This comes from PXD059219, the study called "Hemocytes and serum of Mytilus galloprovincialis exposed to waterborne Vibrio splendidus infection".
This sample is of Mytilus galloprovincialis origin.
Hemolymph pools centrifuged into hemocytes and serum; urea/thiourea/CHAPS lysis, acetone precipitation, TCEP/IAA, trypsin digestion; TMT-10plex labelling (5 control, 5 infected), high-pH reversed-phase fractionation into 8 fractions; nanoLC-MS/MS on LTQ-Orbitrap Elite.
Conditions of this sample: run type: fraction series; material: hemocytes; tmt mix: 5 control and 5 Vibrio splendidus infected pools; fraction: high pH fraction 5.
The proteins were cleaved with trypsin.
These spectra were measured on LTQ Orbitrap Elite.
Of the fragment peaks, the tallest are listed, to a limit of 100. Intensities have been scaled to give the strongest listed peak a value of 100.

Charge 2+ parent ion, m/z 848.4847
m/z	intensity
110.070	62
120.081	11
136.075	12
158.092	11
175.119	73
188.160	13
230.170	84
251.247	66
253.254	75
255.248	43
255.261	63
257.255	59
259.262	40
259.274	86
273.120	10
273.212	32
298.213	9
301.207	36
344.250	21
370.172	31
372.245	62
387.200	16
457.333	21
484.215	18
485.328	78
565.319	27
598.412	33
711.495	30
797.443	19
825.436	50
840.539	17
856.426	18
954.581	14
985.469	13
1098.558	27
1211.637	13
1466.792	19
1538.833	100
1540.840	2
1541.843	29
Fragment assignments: 175.119 -> y(1) | 387.200 -> y(3) | 856.426 -> y(8) | 985.469 -> y(9) | 1098.558 -> y(10) | 1211.637 -> y(11) | 301.207 -> b(1) | 372.245 -> b(2) | 485.328 -> b(3) | 598.412 -> b(4) | 711.495 -> b(5) | 840.539 -> b(6) | 954.581 -> b(7) | 158.092 -> y(1)-NH3 | 273.120 -> y(2)-NH3 | 370.172 -> y(3)-NH3 | 484.215 -> y(4)-NH3 | 273.212 -> a(1) | 344.250 -> a(2) | 457.333 -> a(3) | 298.213 -> internal ALI | 230.170 -> intact tag
Putative IDs:
1) (tmt)-AALILENAGINPDR: 0.99
Modified residues: a TMT 6/10/11-plex tag on the N-terminus
Theoretical neutral mass: 1694.9518 Da
Error: +1.8 ppm
Intensity explained: 46%
Cleavages seen: 9 of 13
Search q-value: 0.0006
Protein match: RRM domain-containing protein (MGAL_10B062529, A0A8B6EXY4)
Position in protein: 407-420
Order not shown by the fragments: A8-N11, P12-D13